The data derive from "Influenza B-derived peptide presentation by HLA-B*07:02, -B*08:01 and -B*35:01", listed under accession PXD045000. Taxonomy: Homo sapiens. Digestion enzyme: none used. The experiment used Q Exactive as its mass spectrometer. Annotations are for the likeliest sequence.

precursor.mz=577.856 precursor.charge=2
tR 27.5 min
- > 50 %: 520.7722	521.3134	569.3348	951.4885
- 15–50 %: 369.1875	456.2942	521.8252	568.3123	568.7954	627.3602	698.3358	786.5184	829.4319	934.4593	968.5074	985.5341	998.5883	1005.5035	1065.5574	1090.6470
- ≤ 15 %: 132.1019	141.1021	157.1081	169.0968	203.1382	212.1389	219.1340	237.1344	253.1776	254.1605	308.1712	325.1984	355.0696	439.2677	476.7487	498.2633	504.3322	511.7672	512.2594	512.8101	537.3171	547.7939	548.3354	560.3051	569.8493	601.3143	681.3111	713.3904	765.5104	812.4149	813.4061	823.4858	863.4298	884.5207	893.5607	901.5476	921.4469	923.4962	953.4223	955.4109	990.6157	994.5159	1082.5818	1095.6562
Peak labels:
* 132.1019 = y1
* 219.1340 = y2
* 786.5184 = y7
* 901.5476 = y8
* 998.5883 = y9
* 254.1605 = b2
* 369.1875 = b3
* 823.4858 = b7
* 884.5207 = y8-NH3
* 237.1344 = b2-NH3
* 569.3348 = precursor-NH3^2
Ranked matches:
- RPDVAKRLSL (confident, 99%)
Formula: C50H91N17O14; Theoretical neutral mass: 1153.6931 Da; Cleavages seen: 6 of 9; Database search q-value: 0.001; Species: Homo sapiens; Order not fixed by the main ion series: V4-R7